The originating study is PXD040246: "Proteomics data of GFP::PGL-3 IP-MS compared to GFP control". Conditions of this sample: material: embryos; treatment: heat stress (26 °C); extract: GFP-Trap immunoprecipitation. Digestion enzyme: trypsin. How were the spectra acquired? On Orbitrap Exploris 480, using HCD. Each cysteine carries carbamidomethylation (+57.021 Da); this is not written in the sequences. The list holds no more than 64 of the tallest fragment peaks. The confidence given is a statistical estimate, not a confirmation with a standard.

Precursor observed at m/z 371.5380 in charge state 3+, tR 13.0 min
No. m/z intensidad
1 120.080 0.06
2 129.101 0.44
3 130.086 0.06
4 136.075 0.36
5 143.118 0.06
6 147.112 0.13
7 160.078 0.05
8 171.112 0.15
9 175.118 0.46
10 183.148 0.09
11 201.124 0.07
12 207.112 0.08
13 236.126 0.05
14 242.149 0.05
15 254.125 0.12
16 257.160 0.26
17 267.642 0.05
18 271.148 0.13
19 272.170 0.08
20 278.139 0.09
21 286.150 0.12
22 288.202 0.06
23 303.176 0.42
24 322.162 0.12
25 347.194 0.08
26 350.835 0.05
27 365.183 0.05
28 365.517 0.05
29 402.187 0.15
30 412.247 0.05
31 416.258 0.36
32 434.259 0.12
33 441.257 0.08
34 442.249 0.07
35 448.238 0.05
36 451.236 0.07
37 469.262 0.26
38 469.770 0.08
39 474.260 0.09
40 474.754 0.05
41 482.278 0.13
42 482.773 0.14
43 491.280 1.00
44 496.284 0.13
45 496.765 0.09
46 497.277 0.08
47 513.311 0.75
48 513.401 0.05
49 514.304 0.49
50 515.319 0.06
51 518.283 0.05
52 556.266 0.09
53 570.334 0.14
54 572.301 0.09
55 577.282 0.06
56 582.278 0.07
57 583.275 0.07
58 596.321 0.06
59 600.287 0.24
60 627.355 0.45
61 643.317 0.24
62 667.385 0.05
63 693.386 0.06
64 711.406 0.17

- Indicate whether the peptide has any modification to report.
  Nope.

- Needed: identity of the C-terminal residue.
  The residue is arginine (R).

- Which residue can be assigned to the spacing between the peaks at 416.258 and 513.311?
  Measured gap 97.053 versus residue mass 97.053: a match to proline (P).

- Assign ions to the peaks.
  491.280 is y8++, 513.311 is y4, 175.118 is y1, 303.176 is y2, 416.258 is y3, 257.160 is y4++, 600.287 is b5, 711.406 is y6, 402.187 is b3, 271.148 is int NR, 482.278 is y8-H2O++, 496.284 is y4-NH3, 286.150 is y2-NH3, 434.259 is y7++, 582.278 is b5-H2O, 242.149 is int IQ

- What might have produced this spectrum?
  MNRPTPIQR (99%)

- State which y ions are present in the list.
  y1, y2, y3, y4, y6, y7 and y8.

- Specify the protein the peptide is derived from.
  ATP-dependent RNA helicase glh-4 (glh-4, O76743), residues 756 to 764.

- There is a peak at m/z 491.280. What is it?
  Peak m/z 491.280 -> y8++: the last 8 residues (NRPTPIQR), charge 2+.